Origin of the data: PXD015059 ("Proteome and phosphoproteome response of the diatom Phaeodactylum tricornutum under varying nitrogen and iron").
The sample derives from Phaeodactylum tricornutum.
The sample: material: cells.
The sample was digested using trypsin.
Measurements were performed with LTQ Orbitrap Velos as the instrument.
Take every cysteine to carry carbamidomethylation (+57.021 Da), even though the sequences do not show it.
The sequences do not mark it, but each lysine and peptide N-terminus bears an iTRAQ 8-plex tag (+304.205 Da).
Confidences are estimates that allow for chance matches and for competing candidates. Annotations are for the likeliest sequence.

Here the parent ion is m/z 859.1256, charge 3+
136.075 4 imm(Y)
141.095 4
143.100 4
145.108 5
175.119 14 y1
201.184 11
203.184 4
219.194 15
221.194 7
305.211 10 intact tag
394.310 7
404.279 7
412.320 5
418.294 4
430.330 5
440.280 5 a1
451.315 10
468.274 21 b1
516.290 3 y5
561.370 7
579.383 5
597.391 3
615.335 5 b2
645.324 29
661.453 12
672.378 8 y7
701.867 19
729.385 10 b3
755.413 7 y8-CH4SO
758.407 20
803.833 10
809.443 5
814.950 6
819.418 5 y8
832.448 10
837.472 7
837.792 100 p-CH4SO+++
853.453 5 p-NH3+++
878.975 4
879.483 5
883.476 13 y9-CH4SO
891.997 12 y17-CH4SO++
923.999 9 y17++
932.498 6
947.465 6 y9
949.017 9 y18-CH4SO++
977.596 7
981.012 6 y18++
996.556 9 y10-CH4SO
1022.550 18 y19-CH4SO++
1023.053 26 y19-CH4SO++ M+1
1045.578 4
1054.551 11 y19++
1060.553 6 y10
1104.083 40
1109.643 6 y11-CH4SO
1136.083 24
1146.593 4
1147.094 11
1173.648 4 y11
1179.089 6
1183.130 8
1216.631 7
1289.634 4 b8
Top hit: YFNPEAIQILIQM[Oxidation]GVANGVR + a sodium ion in place of a proton (+21.982 Da) (site open)
How sure: 90%
Observed mass: 2574.355 Da